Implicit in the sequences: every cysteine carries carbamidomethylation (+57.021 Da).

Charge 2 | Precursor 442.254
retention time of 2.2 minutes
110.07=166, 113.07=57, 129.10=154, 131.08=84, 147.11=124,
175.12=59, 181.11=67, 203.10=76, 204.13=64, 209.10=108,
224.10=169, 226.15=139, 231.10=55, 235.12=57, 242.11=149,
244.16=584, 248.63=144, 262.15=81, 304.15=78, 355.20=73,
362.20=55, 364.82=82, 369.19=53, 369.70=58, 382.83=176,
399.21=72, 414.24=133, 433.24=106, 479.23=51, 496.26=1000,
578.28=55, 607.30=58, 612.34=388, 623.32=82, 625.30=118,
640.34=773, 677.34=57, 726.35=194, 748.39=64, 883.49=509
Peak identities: {"129.10": "y1-H2O", "147.11": "y1", "226.15": "y2-H2O", "244.16": "y2", "355.20": "y3-H2O", "414.24": "b3", "433.24": "parent-H2O 2+", "612.34": "a5", "623.32": "b5-NH3", "640.34": "b5", "883.49": "parent"}
Peptide candidates:
1) RKEPEPK: 0.85
2) anything else: 0.15
Mods: none
Elemental formula: C38H66N12O12
Cleavages seen: 3 of 6
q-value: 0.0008
Measured neutral mass: 882.493 Da
Residues whose order the peaks leave open: R1-E3, P4-E5

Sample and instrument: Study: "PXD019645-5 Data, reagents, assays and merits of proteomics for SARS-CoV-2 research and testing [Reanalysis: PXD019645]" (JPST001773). Deep-scale proteomes of cell line models used in SARS-CoV-2 research (Calu-3, Caco-2, ACE2-transfected A549, Vero E6) and proteome changes upon viral infection of Vero E6 cells, reanalysed here. Enzyme used for proteolysis: trypsin. The mass spectrometer used for acquisition was Orbitrap Fusion Lumos.